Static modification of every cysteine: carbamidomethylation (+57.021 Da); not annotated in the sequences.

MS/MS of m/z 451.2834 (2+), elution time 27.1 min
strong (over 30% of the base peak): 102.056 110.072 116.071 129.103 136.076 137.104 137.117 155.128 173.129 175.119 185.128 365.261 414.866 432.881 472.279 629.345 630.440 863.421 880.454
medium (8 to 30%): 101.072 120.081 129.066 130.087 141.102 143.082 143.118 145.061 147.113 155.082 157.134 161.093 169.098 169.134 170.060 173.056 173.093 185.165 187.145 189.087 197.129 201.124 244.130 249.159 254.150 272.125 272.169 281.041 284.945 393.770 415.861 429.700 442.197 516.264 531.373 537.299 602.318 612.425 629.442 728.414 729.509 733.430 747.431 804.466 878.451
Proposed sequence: DGVVR(+10)PLK(+8)
Certainty: near certain, 99%
Molecular formula: C27[13C]12H70N6[15N]6O11
Error: +1.2 ppm
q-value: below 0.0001
Protein match: Fatty acid synthase (FASN, P49327)
Observed mass: 900.552 Da
Interpreted peaks:
y5: 630.440
y1: 155.128
y1-H2O: 137.117
y3: 365.261
b2: 173.056
y4: 531.373
a3: 244.130
a2: 145.061
b3: 272.125
b5: 537.299
y7++: 393.770
y6: 729.509
b7: 747.431

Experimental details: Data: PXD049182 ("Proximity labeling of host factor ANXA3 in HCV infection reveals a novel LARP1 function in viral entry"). Conditions of this sample: organism: Homo sapiens; hepatitis C virus; strain: Huh7.5; material: cell lysate streptavidin pull-down; extract: biotinylated proteins, streptavidin enrichment, in-gel trypsin digest. Protease for the digest: trypsin. Precursors were fragmented using HCD; instrument: Q Exactive.